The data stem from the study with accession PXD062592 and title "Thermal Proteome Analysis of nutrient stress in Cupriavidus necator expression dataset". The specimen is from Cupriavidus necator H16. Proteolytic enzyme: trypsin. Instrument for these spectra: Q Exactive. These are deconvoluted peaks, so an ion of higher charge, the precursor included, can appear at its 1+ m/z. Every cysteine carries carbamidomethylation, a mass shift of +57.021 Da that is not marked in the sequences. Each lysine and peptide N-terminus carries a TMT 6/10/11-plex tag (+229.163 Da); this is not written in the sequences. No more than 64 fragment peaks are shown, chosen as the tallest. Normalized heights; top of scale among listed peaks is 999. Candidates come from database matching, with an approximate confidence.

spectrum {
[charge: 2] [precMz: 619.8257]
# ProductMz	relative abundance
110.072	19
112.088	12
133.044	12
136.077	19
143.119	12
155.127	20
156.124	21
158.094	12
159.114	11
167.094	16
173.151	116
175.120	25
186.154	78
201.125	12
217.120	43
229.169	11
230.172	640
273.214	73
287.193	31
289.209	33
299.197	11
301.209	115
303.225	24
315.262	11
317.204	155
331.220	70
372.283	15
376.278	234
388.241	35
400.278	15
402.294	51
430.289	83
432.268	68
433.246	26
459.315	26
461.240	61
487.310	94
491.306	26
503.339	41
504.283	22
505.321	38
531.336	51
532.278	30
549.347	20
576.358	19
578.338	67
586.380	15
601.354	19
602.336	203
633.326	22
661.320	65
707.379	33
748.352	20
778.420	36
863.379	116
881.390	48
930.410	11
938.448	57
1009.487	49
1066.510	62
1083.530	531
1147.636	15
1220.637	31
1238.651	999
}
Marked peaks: {"376.278": "y1", "491.306": "y2", "578.338": "y3", "707.379": "y4", "778.420": "y5", "938.448": "y6", "301.209": "b1", "461.240": "b2", "532.278": "b3", "661.320": "b4", "748.352": "b5", "863.379": "b6", "273.214": "a1", "433.246": "a2", "504.283": "a3", "633.326": "a4", "1238.651": "precursor", "133.044": "imm(C(cam))", "230.172": "tag ion"}
Peptide: ACAESDK [near certain]
Calculated monoisotopic mass: 1237.6378 Da | Mass error: -0.8 ppm | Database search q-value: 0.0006 | Precursor neutral mass: 1237.637 Da | Cleavage: one end was not made by the enzyme | Residues whose order the peaks leave open: none